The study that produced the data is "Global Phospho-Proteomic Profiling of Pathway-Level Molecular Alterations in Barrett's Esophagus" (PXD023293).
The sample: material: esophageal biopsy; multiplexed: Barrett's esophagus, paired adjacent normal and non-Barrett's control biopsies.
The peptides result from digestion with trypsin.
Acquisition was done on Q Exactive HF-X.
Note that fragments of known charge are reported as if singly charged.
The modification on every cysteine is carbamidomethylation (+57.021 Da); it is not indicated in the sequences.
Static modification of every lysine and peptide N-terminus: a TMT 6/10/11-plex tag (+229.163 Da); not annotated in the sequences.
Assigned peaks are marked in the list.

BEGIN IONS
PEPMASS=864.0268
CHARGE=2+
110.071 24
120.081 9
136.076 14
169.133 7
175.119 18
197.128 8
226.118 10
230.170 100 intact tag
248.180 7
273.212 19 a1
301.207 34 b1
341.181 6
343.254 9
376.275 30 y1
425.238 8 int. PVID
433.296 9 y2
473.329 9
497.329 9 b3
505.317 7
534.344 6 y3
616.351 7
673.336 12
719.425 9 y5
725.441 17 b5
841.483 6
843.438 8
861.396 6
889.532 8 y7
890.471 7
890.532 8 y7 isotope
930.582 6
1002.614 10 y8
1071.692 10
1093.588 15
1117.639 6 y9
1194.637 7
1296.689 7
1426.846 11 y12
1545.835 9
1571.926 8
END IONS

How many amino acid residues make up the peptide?
Number of residues: 13.

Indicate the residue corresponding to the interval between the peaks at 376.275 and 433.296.
With a residue mass of 57.021, glycine (G) matches the gap of 57.021.

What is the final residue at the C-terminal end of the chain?
Lysine [K].

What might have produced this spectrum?
APVIDIGIANTGK
Match confidence: 99%

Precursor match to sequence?
With a calculated m/z of 864.0270, the error comes to -0.2 ppm.